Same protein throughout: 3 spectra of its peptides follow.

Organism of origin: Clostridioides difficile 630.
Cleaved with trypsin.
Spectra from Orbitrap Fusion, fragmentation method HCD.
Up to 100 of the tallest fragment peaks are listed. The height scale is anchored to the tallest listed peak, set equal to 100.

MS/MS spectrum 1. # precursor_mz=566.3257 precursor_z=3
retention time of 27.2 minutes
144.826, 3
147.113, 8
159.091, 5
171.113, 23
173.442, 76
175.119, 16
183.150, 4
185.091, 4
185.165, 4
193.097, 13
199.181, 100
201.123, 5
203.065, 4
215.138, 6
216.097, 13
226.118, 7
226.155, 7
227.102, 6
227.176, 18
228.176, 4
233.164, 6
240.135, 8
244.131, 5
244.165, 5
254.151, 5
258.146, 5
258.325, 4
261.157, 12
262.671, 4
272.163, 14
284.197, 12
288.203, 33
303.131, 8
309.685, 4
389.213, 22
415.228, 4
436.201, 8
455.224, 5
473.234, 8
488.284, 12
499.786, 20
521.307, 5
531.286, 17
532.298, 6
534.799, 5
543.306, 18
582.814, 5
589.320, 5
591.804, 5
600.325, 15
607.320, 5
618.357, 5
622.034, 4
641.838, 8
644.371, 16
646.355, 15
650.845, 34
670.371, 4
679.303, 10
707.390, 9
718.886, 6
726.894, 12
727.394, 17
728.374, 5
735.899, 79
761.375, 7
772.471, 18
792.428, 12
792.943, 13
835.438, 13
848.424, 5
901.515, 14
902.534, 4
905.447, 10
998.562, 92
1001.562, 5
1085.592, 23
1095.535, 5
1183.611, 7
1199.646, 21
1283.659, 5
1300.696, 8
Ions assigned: 171.113 -> IG internal | 175.119 -> y1 | 185.091 -> SP internal | 199.181 -> a2 | 215.138 -> LT internal | 216.097 -> TN internal | 227.102 -> PE internal | 227.176 -> b2 | 240.135 -> EK-H2O internal | 254.151 -> GLT-H2O internal | 258.146 -> EK internal | 272.163 -> GLT internal | 284.197 -> b3 | 288.203 -> y2 | 303.131 -> TNS internal | 499.786 -> y8^2 | 531.286 -> y4 | 543.306 -> y9^2 | 591.804 -> y10-NH3^2 | 600.325 -> y10^2 | 641.838 -> y11-H2O^2 | 644.371 -> y5 | 650.845 -> y11^2 | 707.390 -> y12^2 | 726.894 -> y13-H2O^2 | 727.394 -> y13-NH3^2 | 735.899 -> y13^2 | 772.471 -> y6 | 792.428 -> y14^2 | 901.515 -> y7 | 998.562 -> y8 | 1085.592 -> y9 | 1199.646 -> y10 | 1283.659 -> y11-NH3 | 1300.696 -> y11
Call: IIGLTNSPEKLNEIR
Probability correct: 99%
Other contenders: n/a

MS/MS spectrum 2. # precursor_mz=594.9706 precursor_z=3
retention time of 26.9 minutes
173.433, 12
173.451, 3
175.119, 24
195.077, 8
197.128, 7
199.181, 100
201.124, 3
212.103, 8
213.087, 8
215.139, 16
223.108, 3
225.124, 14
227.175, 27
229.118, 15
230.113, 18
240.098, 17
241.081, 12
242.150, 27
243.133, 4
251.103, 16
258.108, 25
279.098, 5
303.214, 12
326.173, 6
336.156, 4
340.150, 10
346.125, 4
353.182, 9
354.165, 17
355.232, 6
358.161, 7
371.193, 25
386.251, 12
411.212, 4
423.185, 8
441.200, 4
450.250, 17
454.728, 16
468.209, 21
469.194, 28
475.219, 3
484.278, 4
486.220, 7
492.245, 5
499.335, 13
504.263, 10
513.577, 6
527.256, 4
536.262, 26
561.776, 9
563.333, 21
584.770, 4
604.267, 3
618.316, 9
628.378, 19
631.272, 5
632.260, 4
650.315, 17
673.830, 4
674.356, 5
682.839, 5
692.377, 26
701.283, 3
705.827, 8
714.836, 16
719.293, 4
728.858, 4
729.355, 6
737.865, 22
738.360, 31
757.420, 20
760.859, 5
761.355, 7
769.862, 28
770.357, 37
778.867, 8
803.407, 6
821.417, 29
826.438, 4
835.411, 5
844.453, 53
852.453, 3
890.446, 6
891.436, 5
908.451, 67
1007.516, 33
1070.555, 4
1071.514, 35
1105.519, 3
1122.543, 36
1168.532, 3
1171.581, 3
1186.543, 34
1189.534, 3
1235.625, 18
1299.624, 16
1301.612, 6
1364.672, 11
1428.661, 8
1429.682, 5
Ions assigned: 175.119 -> y1 | 199.181 -> a2 | 201.124 -> LD-CO internal | 215.139 -> EL-CO internal | 223.108 -> YS-CO internal | 225.124 -> EL-H2O internal | 227.175 -> b2 | 229.118 -> LD internal | 230.113 -> QE-CO internal | 240.098 -> QE-H2O internal | 242.150 -> LQ internal | 243.133 -> EL internal | 251.103 -> YS internal | 258.108 -> QE internal | 279.098 -> DY internal | 303.214 -> y2 | 340.150 -> ELD-H2O internal | 346.125 -> SEE internal | 353.182 -> LQE-H2O internal | 355.232 -> b3 | 358.161 -> ELD internal | 371.193 -> LQE internal | 386.251 -> y3-CH4SO | 411.212 -> y6^2 | 450.250 -> y3 | 454.728 -> y7^2 | 484.278 -> b4 | 486.220 -> QELD internal | 499.335 -> y4-CH4SO | 504.263 -> y8-CH4SO^2 | 527.256 -> y8-H2O^2 | 536.262 -> y8^2 | 563.333 -> y4 | 584.770 -> y9-H2O^2 | 618.316 -> y10-CH4SO^2 | 628.378 -> y5-CH4SO | 650.315 -> y10^2 | 682.839 -> y11-CH4SO^2 | 692.377 -> y5 | 705.827 -> y11-H2O^2 | 714.836 -> y11^2 | 757.420 -> y6-CH4SO | 769.862 -> y12-H2O^2 | 770.357 -> y12-NH3^2 | 778.867 -> y12^2 | 803.407 -> y6-H2O | 821.417 -> y6 | 835.411 -> y13^2 | 844.453 -> y7-CH4SO | 890.446 -> y7-H2O | 908.451 -> y7 | 1007.516 -> y8-CH4SO | 1071.514 -> y8 | 1122.543 -> y9-CH4SO | 1168.532 -> y9-H2O | 1186.543 -> y9 | 1235.625 -> y10-CH4SO | 1299.624 -> y10 | 1364.672 -> y11-CH4SO | 1428.661 -> y11
Call: ILQELDYSEEIM[Oxidation]KR
Probability correct: 99%
Other contenders: n/a

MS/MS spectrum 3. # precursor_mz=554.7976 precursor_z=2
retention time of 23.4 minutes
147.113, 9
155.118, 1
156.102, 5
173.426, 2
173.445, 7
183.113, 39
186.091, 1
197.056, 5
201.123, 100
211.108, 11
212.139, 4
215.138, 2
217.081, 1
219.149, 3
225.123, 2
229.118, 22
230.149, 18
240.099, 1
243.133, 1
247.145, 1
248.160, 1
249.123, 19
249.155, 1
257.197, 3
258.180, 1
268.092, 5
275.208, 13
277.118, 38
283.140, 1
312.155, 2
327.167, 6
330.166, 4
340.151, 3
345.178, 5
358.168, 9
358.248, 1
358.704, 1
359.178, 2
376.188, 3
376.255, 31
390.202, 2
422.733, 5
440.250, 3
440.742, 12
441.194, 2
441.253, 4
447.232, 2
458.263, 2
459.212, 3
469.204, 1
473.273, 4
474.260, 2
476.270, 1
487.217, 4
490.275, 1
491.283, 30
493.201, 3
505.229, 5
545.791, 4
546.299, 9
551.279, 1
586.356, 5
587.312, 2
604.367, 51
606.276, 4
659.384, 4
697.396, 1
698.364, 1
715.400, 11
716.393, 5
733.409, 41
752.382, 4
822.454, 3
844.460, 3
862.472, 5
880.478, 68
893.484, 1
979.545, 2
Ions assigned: 147.113 -> y1 | 201.123 -> a2 | 211.108 -> b2-H2O | 212.139 -> TK-H2O internal | 215.138 -> EI-CO internal | 217.081 -> DT internal | 219.149 -> VF-CO internal | 225.123 -> EI-H2O internal | 229.118 -> b2 | 230.149 -> TK internal | 243.133 -> EI internal | 247.145 -> VF internal | 249.123 -> FE-CO internal | 257.197 -> y2-H2O | 258.180 -> y2-NH3 | 275.208 -> y2 | 277.118 -> FE internal | 312.155 -> IDT-H2O internal | 327.167 -> DTK-H2O internal | 330.166 -> IDT internal | 345.178 -> DTK internal | 358.248 -> y3-H2O | 376.188 -> b3 | 376.255 -> y3 | 390.202 -> FEI internal | 440.742 -> y7^2 | 458.263 -> IDTK internal | 473.273 -> y4-H2O | 474.260 -> y4-NH3 | 487.217 -> b4-H2O | 490.275 -> y8^2 | 491.283 -> y4 | 505.229 -> b4 | 545.791 -> precursor-H2O^2 | 586.356 -> y5-H2O | 604.367 -> y5 | 715.400 -> y6-H2O | 733.409 -> y6 | 862.472 -> y7-H2O | 880.478 -> y7 | 979.545 -> y8
Call: EVFEIDTKK
Probability correct: 99%
Other contenders: n/a

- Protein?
  Putative pyruvate, phosphate dikinase regulatory protein (CD630_24110, Q181Z6).

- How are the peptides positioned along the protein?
  EVFEIDTKK (186-194), IIGLTNSPEKLNEIR (195-209), ILQELDYSEEIMKR (230-243).

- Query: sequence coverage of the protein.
  38 of 280 amino acid residues (14%).